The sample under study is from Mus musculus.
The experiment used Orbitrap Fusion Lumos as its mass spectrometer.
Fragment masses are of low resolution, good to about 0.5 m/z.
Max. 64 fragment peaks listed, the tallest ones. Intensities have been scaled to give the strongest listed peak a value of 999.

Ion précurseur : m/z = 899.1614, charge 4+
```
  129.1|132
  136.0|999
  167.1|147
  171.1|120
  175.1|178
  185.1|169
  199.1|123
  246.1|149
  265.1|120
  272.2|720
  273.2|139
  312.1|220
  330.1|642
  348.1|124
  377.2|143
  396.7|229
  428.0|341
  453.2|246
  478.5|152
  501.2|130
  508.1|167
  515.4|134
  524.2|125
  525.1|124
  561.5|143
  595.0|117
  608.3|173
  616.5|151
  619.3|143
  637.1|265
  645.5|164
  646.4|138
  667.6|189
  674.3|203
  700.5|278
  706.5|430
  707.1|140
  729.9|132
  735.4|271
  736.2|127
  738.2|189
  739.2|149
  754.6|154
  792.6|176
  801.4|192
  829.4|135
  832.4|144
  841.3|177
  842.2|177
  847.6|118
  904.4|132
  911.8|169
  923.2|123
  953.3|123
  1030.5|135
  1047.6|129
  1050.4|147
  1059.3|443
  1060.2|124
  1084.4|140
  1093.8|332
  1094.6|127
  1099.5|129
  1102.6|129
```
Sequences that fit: no reliable match
Measured neutral mass: 3592.616 Da